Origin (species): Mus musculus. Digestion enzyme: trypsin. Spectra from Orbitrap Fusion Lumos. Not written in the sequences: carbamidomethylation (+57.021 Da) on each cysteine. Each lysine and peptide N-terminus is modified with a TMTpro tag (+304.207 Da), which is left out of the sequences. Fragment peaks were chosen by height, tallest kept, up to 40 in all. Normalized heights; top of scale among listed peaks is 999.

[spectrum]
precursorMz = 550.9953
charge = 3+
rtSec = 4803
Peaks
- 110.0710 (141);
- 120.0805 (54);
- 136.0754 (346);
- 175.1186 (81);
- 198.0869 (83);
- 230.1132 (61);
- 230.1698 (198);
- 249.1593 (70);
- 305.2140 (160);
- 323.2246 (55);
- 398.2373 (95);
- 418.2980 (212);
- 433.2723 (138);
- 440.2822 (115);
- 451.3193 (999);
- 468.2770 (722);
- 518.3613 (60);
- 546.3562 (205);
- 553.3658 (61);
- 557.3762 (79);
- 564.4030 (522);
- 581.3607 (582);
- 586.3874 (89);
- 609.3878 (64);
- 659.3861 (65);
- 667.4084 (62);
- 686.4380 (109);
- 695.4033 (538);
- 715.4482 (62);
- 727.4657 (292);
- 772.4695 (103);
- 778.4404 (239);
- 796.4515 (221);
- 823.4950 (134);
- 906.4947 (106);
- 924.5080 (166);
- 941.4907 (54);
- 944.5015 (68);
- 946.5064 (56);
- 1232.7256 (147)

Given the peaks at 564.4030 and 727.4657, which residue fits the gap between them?
Gap 163.0627: tyrosine (Y), residue mass 163.0633.

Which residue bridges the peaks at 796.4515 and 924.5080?
Measured gap 128.0565 versus residue mass 128.0586: a match to glutamine (Q).

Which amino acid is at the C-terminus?
K (lysine).

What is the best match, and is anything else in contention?
YLNTQYIK [0.99]

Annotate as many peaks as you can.
y1: 451.3193
b1: 468.2770
b2: 581.3607
b3: 695.4033
y2: 564.4030
immonium Y: 136.0754
y3: 727.4657
b4-H2O: 778.4404
b4: 796.4515
b5: 924.5080
tag ion: 305.2140
a1: 440.2822
b5-H2O: 906.4947
a3: 667.4084
internal TQ: 230.1132
a2: 553.3658

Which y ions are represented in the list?
y1, y2 and y3.

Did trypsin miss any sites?
Count: 0.

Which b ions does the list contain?
b1, b2, b3, b4 and b5.

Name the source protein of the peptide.
Cullin-2 (Cul2, Q9D4H8), residues 107 to 114.